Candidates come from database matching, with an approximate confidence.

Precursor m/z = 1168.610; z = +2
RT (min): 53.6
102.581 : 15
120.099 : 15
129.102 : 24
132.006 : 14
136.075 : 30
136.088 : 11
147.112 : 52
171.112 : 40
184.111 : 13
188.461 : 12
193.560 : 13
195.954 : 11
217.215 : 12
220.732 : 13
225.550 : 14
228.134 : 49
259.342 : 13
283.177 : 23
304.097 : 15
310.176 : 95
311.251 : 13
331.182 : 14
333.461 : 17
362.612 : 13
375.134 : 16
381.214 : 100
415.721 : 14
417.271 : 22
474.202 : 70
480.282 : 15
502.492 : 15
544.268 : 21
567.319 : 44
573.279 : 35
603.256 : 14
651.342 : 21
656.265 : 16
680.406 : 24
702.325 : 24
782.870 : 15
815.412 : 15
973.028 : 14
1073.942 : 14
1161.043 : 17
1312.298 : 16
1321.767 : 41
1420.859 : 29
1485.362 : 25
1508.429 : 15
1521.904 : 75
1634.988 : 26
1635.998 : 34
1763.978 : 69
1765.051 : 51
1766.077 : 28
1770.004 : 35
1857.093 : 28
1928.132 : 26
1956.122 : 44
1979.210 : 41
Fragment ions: 147.112 -> y1 +K | 310.176 -> y2 +Y | 381.214 -> y3 +A | 480.282 -> y4 +V | 567.319 -> y5 +S | 680.406 -> y6 +L | 1763.978 -> y15 | 171.112 -> b2 +VA | 228.134 -> b3 +G | 474.202 -> b5 +MD | 573.279 -> b6 +V | 702.325 -> b7 +E | 815.412 -> b8 +L | 129.102 -> y1-18 | 304.097 -> int(GMD) | 375.134 -> int(AGMD) | 136.075 -> imm. Y
Rank 1: VAGMDVELTVEERNLLSVAYK
Est. probability: 99%
PTMs: none
Formula: C102H170N26O34S
Calculated monoisotopic mass: 2335.2093 Da
Species: Homo sapiens
Observed mass: 2335.205 Da

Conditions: Material from Homo sapiens was analysed. The protease here was trypsin. Fragmentation = HCD.